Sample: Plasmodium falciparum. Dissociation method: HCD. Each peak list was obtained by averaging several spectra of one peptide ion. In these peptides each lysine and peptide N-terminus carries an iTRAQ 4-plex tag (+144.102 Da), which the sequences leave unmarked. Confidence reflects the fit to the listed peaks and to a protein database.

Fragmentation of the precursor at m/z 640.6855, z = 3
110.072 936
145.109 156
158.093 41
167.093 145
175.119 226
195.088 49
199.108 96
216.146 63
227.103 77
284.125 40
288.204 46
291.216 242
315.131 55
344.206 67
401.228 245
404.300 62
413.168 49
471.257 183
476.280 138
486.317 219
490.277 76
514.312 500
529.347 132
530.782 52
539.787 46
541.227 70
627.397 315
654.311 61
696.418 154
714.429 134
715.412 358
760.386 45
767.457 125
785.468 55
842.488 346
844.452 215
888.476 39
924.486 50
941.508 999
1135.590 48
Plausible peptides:
* AQGLLSAGHPEGEQIIR | 99%
Formula: C80[13C]3H138N25[15N]O26
Theoretical neutral mass: 1919.0347 Da
Intensity explained: 93%
Order not shown by the fragments: G12-E13
Assignments: 175.12 (y1) | 288.20 (y2) | 529.35 (y4) | 715.41 (y6) | 844.45 (y7) | 941.51 (y8) | 471.26 (y8^2+) | 539.79 (y9^2+) | 1135.59 (y10) | 216.15 (b1) | 344.21 (b2) | 401.23 (b3) | 514.31 (b4) | 627.40 (b5) | 714.43 (b6) | 785.47 (b7) | 842.49 (b8) | 490.28 (b9^2+) | 760.39 (b14^2+) | 158.09 (y1-NH3) | 924.49 (y8-NH3) | 530.78 (y9-H2O^2+) | 696.42 (b6-H2O) | 767.46 (b7-H2O) | 486.32 (a4) | 167.09 (int. GH-CO) | 195.09 (int. GH) | 199.11 (int. PE-CO) | 227.10 (int. PE) | 284.13 (int. PEG) | 315.13 (int. GEQ) | 413.17 (int. PEGE) | 541.23 (int. PEGEQ) | 654.31 (int. PEGEQI) | 110.07 (immonium H) | 145.11 (whole tag)